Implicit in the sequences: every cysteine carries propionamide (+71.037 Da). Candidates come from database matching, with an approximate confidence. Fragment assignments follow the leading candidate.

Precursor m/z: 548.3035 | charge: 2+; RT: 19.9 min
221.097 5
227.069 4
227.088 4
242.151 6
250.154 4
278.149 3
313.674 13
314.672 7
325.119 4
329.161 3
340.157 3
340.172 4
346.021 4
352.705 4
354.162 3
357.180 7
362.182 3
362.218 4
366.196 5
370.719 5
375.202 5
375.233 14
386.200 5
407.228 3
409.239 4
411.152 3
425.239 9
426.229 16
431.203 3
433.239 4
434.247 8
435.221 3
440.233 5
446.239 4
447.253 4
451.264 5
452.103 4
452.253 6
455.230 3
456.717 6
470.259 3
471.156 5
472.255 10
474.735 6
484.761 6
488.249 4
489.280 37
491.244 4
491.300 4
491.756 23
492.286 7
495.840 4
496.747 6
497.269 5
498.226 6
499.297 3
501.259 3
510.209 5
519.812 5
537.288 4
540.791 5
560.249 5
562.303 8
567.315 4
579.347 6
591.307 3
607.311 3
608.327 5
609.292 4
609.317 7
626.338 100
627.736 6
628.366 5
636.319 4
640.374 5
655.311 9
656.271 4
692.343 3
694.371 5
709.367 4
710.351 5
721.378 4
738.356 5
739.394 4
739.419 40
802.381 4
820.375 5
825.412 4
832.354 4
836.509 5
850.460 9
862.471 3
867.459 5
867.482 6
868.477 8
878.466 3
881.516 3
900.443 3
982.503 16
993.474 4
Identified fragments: 375.233 (y3 +SLR); 489.280 (y4 +N); 626.338 (y5 +H); 313.674 (y5^2+); 739.419 (y6 +L); 867.482 (y7 +Q); 434.247 (y7^2+); 982.503 (y8 +D); 491.756 (y8^2+); 357.180 (b3 +LDQ); 470.259 (b4 +L); 607.311 (b5 +H); 472.255 (y4-NH3); 608.327 (y5-H2O); 609.317 (y5-NH3); 850.460 (y7-NH3); 425.239 (y7-H2O^2+); 452.253 (b4-H2O); 242.151 (internal-QL)
Top candidate: LDQLHNSLR [99%]
Calculated monoisotopic mass: 1094.5833 Da; Intensity explained: 46%; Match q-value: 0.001; Order taken from the database: S7-R9

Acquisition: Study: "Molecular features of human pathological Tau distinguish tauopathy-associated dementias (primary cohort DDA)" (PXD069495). Sample source (organism): Homo sapiens. Sample conditions: material: cerebral cortex; clinical group: chronic traumatic encephalopathy; extract: sarkosyl-insoluble fraction. The sample was digested using trypsin. Instrument: timsTOF Pro.